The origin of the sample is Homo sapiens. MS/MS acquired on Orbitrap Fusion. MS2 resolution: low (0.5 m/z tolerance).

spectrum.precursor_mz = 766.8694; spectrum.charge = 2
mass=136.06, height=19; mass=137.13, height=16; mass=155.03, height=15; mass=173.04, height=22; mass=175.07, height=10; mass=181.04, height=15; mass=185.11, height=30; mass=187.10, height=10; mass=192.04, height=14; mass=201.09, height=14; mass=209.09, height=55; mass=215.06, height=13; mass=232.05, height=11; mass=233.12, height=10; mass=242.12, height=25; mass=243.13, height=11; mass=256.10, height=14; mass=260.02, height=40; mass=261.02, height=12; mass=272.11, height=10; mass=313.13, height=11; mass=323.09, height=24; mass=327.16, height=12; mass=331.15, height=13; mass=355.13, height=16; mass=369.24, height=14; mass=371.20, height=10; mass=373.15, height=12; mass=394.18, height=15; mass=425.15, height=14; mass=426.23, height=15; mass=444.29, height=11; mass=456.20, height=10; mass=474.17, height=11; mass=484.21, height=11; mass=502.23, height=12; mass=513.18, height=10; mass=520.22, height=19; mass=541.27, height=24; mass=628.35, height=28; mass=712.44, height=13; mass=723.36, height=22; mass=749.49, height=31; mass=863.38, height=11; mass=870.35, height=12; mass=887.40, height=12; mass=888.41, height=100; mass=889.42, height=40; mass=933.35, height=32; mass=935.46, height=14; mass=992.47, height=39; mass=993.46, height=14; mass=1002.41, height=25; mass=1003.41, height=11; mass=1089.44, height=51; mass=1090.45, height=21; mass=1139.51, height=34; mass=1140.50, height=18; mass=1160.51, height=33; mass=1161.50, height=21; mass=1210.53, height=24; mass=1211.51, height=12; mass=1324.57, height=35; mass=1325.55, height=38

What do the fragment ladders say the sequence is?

The precursor ion at m/z 766.8694 carries charge 2+, so its neutral mass is 1531.724 Da.

y series, C-terminal residue first, counted from water plus a proton (19.018):
y? 256.10: +237.08 = a gap (residues unknown)
y? 369.24: +113.14 = L/I
y? 484.21: +114.97 = D
y? 541.27: +57.06 = G
y? 628.35: +87.08 = S
y? 888.41: +260.06 = possibly E + M, or F + L/I, or L/I + M(+15.99), or P + Y (order not shown)
y? 1002.41: +114.00 = N
y? 1089.44: +87.03 = S
y? 1160.51: +71.07 = A
Step from the final y ion to the whole peptide (MH+): 372.22 = a mass that would fit W + W

Reading from the N-terminal end, the b series starts at a proton (1.007):
b2 173.04: +172.03 = possibly A + T, or D + G (order not shown)
b3 260.02: +86.98 = S
b4 373.15: +113.13 = L/I
b5 444.29: +71.14 = A
b? 992.47: +548.18 = a gap (residues unknown)

Together the steps give <gap 172.03>SLASN<gap 260.06>SGDL<gap 237.08>, with each open stretch written as its mass. L is written for L/I.

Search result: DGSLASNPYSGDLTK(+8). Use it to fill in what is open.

172.03: DG, 172.048 by calculation
260.06: PY, 260.116 by calculation
237.08: TK(+8), 237.157 by calculation
Peptide mass: 1531.725 Da (calculated).

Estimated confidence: 99%
Peak identities: 888.41 = y8 | 1089.44 = y10 | 260.02 = b3 | 889.42 = y8 M+1 | 992.47 = b10 | 1160.51 = y11 | 628.35 = y6 | 1002.41 = y9 | 242.12 = b3-H2O | 541.27 = y5 | 173.04 = b2 | 1090.45 = y10 M+1 | 1161.50 = y11 M+1 | 136.06 = Imm-Y | 355.13 = b4-H2O | 426.23 = b5-H2O | 155.03 = b2-H2O or y1 | 256.10 = y2 | 993.46 = b10 M+1 | 369.24 = y3 | 887.40 = b9-H2O | 373.15 = b4 | 444.29 = b5 | 232.05 = a3 | 484.21 = y4 | 1003.41 = y9 M+1 | 513.18 = b6-H2O